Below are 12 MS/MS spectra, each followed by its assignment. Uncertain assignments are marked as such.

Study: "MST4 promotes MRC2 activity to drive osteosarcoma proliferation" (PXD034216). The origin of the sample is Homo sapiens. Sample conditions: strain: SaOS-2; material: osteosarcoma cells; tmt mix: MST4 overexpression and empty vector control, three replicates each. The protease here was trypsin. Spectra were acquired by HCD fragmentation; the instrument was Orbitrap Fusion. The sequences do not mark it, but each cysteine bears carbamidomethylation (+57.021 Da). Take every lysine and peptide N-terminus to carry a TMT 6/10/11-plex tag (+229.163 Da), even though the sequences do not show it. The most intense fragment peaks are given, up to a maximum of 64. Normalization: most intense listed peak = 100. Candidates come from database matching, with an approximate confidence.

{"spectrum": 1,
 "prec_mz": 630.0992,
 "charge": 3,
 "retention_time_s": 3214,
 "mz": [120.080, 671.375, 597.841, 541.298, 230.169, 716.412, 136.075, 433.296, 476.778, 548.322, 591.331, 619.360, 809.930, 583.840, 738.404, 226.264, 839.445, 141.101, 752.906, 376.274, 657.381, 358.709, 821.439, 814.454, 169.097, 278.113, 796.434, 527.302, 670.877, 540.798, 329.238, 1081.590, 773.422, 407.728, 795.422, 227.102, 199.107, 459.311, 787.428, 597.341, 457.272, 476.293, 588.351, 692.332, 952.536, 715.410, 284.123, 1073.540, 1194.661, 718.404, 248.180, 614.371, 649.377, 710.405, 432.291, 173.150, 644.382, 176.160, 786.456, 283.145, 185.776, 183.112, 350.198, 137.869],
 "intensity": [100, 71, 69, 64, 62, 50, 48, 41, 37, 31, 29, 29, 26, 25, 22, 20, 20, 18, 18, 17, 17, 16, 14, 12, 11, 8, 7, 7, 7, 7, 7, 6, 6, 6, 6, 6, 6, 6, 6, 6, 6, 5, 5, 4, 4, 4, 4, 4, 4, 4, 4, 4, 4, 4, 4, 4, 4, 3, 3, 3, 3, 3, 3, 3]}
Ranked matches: no peptide assigned
Neutral mass: 1887.276 Da

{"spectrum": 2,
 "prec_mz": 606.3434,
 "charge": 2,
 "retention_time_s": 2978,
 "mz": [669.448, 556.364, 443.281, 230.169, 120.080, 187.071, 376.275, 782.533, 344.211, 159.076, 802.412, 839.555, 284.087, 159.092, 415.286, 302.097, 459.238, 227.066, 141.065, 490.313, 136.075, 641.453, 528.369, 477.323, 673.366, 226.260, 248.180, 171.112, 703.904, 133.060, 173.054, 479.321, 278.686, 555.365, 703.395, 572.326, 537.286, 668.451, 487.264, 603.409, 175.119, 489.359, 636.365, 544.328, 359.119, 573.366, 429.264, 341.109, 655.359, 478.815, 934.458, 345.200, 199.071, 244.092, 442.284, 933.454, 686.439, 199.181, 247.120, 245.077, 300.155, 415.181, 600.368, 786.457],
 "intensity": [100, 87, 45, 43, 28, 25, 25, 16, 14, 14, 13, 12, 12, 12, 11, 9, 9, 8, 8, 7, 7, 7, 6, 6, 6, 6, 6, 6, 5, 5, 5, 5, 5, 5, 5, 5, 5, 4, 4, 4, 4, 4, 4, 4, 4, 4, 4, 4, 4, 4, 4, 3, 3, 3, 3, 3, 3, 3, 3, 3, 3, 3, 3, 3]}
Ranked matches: unidentified
Neutral mass: 1210.672 Da

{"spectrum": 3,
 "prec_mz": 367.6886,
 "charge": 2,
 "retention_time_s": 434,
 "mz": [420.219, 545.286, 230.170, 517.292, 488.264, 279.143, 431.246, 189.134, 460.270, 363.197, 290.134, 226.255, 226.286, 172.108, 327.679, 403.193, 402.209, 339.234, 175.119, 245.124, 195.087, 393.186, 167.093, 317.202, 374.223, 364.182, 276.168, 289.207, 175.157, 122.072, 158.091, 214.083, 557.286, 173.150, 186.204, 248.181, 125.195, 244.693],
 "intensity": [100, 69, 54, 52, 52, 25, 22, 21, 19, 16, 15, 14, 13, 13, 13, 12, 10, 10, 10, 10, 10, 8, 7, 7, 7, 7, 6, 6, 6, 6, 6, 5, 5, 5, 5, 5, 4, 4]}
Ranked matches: none found
Neutral mass: 733.363 Da

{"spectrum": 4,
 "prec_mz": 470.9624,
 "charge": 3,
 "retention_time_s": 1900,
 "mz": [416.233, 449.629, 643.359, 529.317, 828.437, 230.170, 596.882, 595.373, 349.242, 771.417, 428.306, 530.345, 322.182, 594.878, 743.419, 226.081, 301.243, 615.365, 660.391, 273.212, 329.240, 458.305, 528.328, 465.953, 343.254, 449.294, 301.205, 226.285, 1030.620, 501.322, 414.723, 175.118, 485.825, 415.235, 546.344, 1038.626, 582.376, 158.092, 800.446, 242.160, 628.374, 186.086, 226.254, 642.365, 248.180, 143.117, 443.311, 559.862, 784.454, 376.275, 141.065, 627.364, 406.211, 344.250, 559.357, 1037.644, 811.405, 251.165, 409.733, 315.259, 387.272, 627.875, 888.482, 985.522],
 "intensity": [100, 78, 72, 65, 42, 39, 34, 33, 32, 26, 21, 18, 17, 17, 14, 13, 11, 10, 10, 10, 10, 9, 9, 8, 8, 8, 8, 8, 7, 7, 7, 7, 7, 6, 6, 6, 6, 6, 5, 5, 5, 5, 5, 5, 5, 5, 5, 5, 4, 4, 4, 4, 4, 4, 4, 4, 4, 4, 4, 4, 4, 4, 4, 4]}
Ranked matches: no confident match
Neutral mass: 1409.865 Da

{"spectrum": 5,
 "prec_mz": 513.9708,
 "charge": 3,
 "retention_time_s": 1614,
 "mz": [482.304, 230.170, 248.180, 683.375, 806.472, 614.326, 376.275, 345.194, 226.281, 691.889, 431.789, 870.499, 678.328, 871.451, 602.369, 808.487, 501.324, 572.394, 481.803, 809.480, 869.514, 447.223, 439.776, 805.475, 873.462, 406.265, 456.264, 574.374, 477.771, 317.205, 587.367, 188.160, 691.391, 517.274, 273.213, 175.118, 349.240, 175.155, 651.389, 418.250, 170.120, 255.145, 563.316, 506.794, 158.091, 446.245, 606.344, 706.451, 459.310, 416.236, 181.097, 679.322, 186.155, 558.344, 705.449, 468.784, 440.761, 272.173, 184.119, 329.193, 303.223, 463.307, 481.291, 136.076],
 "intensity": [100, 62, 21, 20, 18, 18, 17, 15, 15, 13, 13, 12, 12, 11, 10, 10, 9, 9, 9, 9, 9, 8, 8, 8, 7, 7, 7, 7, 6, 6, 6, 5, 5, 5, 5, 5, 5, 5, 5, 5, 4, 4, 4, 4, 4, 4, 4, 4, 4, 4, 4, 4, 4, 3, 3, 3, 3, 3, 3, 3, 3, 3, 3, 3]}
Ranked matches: unassigned
Neutral mass: 1538.891 Da

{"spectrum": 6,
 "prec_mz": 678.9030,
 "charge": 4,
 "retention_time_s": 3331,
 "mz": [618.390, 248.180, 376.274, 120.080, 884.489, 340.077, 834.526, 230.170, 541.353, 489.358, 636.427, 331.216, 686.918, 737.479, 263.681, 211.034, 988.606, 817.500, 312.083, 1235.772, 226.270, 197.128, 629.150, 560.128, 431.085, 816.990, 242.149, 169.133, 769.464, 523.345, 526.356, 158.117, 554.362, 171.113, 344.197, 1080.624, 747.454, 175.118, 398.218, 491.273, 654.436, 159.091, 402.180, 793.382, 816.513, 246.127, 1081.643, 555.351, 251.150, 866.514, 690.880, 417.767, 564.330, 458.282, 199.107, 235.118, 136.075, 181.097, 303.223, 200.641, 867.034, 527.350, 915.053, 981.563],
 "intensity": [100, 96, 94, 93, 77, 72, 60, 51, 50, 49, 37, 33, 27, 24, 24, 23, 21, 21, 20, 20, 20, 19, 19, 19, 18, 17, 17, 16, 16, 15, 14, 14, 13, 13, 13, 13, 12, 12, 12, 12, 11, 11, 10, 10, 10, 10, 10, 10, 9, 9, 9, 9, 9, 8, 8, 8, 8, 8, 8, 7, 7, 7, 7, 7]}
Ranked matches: unidentified
Neutral mass: 2711.583 Da

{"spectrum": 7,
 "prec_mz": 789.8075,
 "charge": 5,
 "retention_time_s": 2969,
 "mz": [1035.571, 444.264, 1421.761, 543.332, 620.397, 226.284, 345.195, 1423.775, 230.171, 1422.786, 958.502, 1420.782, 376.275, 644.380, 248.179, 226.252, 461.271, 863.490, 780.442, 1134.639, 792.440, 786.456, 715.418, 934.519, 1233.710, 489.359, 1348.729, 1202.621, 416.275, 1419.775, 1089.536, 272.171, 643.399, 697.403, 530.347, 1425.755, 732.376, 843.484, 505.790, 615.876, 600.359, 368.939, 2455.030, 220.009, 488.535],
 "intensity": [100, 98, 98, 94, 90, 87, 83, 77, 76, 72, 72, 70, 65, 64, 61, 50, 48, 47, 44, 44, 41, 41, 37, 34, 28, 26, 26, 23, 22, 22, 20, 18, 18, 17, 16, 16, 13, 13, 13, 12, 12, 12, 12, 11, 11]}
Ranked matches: unidentified
Neutral mass: 3944.001 Da

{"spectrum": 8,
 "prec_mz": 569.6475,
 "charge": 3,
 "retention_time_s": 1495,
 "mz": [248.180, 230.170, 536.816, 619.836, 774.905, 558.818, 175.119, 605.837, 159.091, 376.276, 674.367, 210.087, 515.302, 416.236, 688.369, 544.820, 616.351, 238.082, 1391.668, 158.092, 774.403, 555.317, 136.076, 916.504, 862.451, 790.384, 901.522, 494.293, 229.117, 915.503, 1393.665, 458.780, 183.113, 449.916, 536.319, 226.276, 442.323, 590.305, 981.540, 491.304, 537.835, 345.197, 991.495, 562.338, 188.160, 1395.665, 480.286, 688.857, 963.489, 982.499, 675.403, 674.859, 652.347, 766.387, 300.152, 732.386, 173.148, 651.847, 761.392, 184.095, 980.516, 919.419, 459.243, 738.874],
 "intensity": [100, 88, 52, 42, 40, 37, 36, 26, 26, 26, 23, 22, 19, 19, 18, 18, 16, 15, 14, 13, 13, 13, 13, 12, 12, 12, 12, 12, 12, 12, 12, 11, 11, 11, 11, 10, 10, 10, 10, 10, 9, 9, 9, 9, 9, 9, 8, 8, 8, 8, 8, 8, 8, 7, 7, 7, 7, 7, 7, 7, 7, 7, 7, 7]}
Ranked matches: unidentified
Neutral mass: 1705.921 Da

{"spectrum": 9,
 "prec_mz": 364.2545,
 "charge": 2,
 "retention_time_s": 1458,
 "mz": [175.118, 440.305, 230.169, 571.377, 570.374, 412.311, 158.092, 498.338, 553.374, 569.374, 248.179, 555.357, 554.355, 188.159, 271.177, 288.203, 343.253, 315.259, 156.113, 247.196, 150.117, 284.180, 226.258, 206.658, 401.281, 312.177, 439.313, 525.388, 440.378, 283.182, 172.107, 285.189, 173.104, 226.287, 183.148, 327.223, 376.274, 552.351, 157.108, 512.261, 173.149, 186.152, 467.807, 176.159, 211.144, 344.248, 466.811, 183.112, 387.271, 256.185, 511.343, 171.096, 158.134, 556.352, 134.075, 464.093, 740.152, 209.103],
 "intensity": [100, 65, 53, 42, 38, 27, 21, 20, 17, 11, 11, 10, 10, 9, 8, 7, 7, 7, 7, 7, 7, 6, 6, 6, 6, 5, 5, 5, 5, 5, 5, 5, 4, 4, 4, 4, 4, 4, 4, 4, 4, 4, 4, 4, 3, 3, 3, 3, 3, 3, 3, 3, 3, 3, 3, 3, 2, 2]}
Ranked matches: unidentified
Neutral mass: 726.494 Da

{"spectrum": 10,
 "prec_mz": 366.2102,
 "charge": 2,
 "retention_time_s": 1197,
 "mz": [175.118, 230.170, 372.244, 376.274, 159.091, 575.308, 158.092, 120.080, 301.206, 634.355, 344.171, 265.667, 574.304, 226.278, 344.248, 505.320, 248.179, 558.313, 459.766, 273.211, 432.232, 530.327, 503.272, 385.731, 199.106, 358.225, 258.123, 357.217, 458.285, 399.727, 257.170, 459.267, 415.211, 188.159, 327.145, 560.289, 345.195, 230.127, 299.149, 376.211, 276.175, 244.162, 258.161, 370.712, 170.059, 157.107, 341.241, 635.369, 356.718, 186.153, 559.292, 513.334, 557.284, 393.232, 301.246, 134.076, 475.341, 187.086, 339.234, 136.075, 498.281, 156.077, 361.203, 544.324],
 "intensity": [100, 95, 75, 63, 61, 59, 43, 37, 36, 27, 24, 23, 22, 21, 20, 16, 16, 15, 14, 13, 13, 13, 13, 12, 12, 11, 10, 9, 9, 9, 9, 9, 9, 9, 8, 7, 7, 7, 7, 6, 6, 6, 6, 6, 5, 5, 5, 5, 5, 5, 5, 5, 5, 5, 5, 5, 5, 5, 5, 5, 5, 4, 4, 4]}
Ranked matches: no confident match
Neutral mass: 730.406 Da

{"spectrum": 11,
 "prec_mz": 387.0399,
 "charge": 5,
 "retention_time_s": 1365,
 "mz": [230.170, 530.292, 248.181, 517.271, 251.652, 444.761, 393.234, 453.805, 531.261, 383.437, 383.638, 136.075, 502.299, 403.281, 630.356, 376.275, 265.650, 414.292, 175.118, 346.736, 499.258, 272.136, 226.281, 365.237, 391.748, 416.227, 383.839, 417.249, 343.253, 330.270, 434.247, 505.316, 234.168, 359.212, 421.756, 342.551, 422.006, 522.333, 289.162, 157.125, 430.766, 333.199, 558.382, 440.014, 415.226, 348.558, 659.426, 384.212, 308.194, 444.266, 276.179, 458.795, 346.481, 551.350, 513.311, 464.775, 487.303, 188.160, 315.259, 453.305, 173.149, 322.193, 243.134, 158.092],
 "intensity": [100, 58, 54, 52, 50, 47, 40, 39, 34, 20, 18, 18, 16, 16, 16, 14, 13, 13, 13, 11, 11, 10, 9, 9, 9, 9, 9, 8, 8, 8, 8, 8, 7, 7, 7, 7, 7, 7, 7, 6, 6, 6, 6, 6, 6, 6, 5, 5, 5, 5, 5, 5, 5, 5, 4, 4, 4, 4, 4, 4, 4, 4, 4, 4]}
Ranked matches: no reliable match
Neutral mass: 1930.163 Da

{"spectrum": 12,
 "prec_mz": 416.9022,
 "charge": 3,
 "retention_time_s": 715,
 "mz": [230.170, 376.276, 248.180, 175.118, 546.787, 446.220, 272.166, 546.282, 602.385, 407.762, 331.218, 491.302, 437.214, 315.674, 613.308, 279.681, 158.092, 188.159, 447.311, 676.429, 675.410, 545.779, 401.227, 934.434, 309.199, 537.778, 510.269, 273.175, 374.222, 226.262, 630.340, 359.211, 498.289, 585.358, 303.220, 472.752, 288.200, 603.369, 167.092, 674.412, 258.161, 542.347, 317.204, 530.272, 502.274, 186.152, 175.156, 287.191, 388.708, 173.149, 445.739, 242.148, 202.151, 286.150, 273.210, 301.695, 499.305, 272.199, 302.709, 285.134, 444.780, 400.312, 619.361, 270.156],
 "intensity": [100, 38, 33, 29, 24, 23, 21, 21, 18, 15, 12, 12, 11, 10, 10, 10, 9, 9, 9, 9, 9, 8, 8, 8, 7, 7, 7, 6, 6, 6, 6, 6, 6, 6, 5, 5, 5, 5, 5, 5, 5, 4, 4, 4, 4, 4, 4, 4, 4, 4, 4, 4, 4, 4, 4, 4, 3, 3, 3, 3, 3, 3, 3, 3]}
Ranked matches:
1. TQNGQDK (prob. 60%)
Neutral mass: 1247.685 Da
Matched peaks:
230.170  whole tag
376.276  y1
331.218  b1
491.302  y2
613.308  b4-NH3
630.340  b4
303.220  a1
619.361  y3